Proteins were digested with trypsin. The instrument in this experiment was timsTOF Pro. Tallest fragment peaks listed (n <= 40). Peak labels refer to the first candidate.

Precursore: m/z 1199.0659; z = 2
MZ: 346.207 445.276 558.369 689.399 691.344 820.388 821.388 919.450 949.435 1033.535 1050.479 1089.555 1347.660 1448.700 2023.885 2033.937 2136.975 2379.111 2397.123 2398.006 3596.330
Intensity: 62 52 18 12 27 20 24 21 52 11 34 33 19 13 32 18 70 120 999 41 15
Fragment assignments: {"y3+ +AQK": 346.207, "y4+ +V": 445.276, "y6+ +MI": 689.399, "y8+ +DD": 919.450, "y10+ +GL": 1089.555, "y13+ +GSN": 1347.660, "y14+ +T": 1448.700, "y19+": 2023.885, "y20+ +I": 2136.975, "b6+": 691.344, "b7+ +E": 820.388, "b8+ +E": 949.435, "b9+ +T": 1050.479, "precursor+": 2397.123}
ID: FIIEGMEETGSNGLDDMIVAQK (firm, 99%)
PTMs: none
Elemental formula: C102H165N25O37S2
Theoretical neutral mass: 2396.1240 Da
Precursor error: -2.8 ppm
Explained intensity: 85%
Bond coverage: 11 of 21
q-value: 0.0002
Measured neutral mass: 2396.117 Da